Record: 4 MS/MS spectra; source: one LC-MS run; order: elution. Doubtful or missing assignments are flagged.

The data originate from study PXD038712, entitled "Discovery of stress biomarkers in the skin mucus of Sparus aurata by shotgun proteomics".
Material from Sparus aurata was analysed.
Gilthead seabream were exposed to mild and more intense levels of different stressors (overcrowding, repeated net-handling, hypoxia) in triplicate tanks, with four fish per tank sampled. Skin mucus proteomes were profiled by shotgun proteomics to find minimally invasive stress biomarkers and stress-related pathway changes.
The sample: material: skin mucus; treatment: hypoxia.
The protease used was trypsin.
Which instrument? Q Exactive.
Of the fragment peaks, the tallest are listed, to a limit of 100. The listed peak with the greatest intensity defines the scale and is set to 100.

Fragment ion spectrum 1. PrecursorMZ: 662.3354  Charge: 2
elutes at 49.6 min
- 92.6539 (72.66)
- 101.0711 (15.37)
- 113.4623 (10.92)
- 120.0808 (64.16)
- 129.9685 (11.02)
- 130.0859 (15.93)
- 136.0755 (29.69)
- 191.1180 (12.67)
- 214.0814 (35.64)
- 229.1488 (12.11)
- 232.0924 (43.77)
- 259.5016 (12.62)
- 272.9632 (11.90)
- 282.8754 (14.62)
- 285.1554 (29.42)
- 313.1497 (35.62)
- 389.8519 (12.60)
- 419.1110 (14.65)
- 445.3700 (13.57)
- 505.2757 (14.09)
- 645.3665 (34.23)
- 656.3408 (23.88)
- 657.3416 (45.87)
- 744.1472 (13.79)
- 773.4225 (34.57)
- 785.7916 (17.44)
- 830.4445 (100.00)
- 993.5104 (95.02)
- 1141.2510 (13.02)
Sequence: SGSVYGGAGGSGVRI
Estimated probability: 0.90
Calculated mass: 1322.6579 Da; Mass error: -1.2 ppm; Measured neutral mass: 1322.656 Da
Annotation:
- 830.4445: y10
- 993.5104: y11
- 232.0924: b3
- 214.0814: b3-18
- 313.1497: b4-18
- 773.4225: y9
- 645.3665: y7
- 136.0755: immonium Y

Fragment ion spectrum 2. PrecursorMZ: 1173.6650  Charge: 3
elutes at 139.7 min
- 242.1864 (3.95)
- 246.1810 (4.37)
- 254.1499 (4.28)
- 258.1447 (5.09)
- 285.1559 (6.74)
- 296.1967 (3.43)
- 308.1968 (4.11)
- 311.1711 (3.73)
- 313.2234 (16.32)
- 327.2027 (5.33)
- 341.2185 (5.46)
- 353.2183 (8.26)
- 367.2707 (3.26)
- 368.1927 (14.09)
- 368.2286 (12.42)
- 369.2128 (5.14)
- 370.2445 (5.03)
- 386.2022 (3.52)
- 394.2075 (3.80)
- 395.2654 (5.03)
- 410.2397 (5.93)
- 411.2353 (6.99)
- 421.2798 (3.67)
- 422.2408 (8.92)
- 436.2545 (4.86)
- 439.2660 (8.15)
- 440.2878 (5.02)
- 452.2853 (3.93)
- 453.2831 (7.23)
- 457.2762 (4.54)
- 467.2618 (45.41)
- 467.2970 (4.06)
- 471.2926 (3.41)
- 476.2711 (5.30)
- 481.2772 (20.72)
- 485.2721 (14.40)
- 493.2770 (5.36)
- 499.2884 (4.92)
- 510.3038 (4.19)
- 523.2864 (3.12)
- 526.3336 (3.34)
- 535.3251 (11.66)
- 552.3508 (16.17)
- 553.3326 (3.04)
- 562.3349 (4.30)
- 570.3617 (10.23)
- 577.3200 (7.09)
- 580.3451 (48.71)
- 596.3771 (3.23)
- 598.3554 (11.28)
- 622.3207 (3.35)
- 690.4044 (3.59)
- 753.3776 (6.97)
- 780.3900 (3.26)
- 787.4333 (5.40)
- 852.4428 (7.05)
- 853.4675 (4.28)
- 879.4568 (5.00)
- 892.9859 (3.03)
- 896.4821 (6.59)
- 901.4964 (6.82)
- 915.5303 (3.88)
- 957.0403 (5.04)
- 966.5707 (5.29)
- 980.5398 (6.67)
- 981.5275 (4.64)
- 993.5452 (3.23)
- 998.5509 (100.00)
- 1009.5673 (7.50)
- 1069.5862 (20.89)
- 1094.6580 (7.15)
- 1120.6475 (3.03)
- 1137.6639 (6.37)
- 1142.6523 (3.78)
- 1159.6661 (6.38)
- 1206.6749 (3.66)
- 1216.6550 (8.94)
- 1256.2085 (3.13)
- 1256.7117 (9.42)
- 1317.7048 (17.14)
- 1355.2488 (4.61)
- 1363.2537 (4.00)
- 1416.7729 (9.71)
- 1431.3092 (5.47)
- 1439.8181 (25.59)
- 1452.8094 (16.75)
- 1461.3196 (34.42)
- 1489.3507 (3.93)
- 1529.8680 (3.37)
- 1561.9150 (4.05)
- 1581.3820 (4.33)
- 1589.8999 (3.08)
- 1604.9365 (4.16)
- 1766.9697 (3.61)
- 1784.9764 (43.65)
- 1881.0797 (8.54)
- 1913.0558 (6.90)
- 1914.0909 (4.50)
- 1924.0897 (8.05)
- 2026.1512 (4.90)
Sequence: IGGIGTVPVGR(cit)VETGVLKPGTLVTFAPPNLTTEVK
Estimated probability: 0.90
Calculated mass: 3517.9760 Da; Mass error: -0.8 ppm; Measured neutral mass: 3517.973 Da
Annotation:
- 998.5509: y9
- 580.3451: b7-18
- 1784.9764: y17
- 1461.3196: y28^2
- 1069.5862: y10
- 481.2772: b6-18
- 1317.7048: y12
- 1452.8094: y28-17^2
- 313.2234: a4
- 368.1927: int R(cit)VE-18
- 598.3554: b7
- 570.3617: a7
- 1416.7729: y13
- 1216.6550: y11
- 422.2408: int PPNL
- 353.2183: int VPVG
- 577.3200: y5
- 411.2353: int PVGR(cit)
- 1913.0558: y18
- 901.4964: y8
- 285.1559: int GGIG
- 980.5398: y9-18
- 341.2185: b4
- 476.2711: y4
- 369.2128: int PGTL
- 258.1447: int GTV
- 957.0403: y18^2
- 499.2884: b6
- 2026.1512: y19
- 981.5275: y9-17
- 246.1810: y2
- 1581.3820: y31-17^2
- 254.1499: int PVG
- 510.3038: int PVGR(cit)V
- 1363.2537: y26^2
- 242.1864: int LK
- 394.2075: y7-17^2
- 1206.6749: y23^2
- 1766.9697: y17-18
- 690.4044: y6
- 386.2022: int R(cit)VE
- 296.1967: int VPV
- 471.2926: a6
- 1529.8680: y14
- 1256.2085: y24^2
- 523.2864: int PPNLT
- 1589.8999: y31^2
- 892.9859: y17^2

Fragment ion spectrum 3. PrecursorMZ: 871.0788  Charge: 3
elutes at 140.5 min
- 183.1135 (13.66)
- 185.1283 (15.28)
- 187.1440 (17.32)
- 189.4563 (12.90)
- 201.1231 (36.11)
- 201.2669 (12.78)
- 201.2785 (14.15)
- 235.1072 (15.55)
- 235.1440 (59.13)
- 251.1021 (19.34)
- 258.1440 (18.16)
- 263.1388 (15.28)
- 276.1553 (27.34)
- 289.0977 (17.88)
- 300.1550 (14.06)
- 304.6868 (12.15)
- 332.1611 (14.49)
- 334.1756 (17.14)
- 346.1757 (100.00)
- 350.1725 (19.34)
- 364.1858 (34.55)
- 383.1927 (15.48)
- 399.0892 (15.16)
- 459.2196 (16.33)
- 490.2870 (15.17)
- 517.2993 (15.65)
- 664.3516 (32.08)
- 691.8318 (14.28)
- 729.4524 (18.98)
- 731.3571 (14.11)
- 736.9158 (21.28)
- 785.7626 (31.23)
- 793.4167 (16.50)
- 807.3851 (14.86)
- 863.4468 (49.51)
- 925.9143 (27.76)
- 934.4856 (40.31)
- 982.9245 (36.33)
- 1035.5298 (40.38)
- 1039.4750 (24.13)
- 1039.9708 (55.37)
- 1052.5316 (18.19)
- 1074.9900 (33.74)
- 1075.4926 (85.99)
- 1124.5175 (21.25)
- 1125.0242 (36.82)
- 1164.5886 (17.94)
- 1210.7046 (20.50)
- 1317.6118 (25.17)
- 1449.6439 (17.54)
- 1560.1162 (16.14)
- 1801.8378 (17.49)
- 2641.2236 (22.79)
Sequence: LSYVALDFEQEMQTAAQSSTLEK with a sodium ion in place of a proton (+21.982 Da); the site is not settled
Estimated probability: 0.90
Measured neutral mass: 2610.215 Da
Annotation:
- 346.1757: b3-18
- 235.1440: int YV-28
- 1039.9708: y18^2+i
- 863.4468: y8
- 1035.5298: y10
- 934.4856: y9
- 1125.0242: y20^2+i
- 982.9245: y17^2
- 201.1231: b2
- 364.1858: b3
- 1074.9900: y19^2
- 664.3516: y6
- 276.1553: y2
- 1039.4750: y18^2
- 1124.5175: y20^2
- 251.1021: int SY
- 350.1725: int SYV
- 258.1440: y2-18
- 334.1756: int YVA
- 185.1283: int AL
- 263.1388: int YV
- 490.2870: y4
- 332.1611: int SYV-18
- 183.1135: b2-18

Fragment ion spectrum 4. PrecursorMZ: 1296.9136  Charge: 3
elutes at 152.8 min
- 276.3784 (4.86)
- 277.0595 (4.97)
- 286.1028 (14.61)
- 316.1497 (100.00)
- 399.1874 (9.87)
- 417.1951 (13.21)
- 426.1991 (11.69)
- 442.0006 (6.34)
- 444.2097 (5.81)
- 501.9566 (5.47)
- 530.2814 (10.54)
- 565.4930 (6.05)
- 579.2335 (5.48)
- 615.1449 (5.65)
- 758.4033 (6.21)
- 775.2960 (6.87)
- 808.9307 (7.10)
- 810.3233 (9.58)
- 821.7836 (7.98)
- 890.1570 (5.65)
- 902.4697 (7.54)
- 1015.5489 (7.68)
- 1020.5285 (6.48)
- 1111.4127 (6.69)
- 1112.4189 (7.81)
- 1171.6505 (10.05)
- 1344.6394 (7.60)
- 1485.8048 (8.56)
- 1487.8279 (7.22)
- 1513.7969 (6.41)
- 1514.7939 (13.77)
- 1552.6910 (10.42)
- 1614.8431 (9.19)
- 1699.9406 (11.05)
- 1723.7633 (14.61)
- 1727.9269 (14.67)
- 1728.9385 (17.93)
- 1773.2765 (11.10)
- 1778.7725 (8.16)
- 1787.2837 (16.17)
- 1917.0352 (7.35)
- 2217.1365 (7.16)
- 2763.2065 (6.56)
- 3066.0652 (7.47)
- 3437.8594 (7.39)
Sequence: DSTLIMQLLRDNLTLWTSDSC(cam)QADGEDSEQQPAE with a sodium ion in place of a proton (+21.982 Da) (unlocalised)
Estimated probability: 0.40
Measured neutral mass: 3887.719 Da
Annotation:
- 316.1497: y3
- 1728.9385: b15+i
- 1787.2837: b31^2
- 1727.9269: b15
- 286.1028: b3-18
- 417.1951: b4
- 426.1991: y4-18
- 1699.9406: a15
- 530.2814: b5
- 1171.6505: b10
- 399.1874: b4-18
- 810.3233: y7
- 1614.8431: b14
- 1485.8048: a13
- 1778.7725: b31-17^2
- 1112.4189: y10+i
- 1015.5489: b9
- 902.4697: b8
- 2217.1365: b19
- 1111.4127: y10
- 1513.7969: b13
- 444.2097: y4